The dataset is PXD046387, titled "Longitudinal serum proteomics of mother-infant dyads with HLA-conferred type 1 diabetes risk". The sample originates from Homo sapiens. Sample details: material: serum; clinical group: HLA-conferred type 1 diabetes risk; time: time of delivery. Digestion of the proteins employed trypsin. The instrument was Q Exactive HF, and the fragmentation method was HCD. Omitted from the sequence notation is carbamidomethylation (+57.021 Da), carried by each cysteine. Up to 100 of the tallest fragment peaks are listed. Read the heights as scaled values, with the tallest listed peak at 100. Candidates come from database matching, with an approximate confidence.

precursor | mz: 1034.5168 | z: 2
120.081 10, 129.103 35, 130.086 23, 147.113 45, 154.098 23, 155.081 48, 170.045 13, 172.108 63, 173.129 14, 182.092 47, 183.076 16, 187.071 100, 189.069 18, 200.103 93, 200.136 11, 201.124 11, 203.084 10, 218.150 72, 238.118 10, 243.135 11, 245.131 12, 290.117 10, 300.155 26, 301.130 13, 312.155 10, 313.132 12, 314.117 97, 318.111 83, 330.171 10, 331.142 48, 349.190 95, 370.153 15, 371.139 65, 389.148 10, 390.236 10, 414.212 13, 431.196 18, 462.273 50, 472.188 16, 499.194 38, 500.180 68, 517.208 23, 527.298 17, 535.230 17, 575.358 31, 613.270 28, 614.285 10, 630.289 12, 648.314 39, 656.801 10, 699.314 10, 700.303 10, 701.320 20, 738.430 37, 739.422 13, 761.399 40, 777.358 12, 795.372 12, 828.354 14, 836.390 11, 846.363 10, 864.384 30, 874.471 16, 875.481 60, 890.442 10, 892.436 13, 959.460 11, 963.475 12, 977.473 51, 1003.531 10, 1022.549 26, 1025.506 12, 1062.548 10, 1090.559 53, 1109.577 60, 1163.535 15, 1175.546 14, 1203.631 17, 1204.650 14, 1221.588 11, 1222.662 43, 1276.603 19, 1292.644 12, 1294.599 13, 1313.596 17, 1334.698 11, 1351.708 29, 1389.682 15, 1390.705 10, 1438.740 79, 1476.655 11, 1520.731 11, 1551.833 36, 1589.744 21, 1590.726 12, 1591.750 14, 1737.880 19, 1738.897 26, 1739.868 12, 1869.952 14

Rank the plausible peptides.
1. QAMGELSELSFHYLIMAK | confident

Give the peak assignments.
120.081 [imm. F] | 129.103 [y1-H2O] | 130.086 [y1-NH3] | 147.113 [y1] | 172.108 [a2] | 182.092 [b2-H2O] | 183.076 [b2-NH3] | 187.071 [int GE] | 189.069 [int MG] | 200.103 [b2] | 201.124 [y2-NH3] | 203.084 [int AM] | 218.150 [y2] | 243.135 [int EL] | 245.131 [int IM] | 300.155 [int GEL] | 301.130 [int HY] | 313.132 [b3-H2O] | 314.117 [b3-NH3] | 318.111 [int MGE] | 331.142 [b3] | 349.190 [y3] | 370.153 [b4-H2O] | 371.139 [b4-NH3] | 389.148 [int AMGE] | 390.236 [int YLI] | 414.212 [int HYL] | 431.196 [int MGEL] | 462.273 [y4] | 499.194 [b5-H2O] | 500.180 [b5-NH3] | 517.208 [b5] | 527.298 [int HYLI] | 535.230 [int SFHY] | 575.358 [y5] | 613.270 [b6-NH3] | 630.289 [b6] | 656.801 [b12-H2O²⁺] | 699.314 [b7-H2O] | 700.303 [b7-NH3] | 738.430 [y6] | 795.372 [b14-NH3²⁺] | 828.354 [b8-H2O] | 846.363 [b8] | 875.481 [y7] | 959.460 [b9] | 1022.549 [y8] | 1025.506 [prec-H2O²⁺] | 1109.577 [y9] | 1175.546 [b11-H2O] | 1204.650 [y10-H2O] | 1222.662 [y10] | 1313.596 [b12-NH3] | 1334.698 [y11-NH3] | 1351.708 [y11] | 1438.740 [y12] | 1476.655 [b13-NH3] | 1551.833 [y13] | 1589.744 [b14-NH3] | 1737.880 [y15] | 1738.897 [y15 M+1]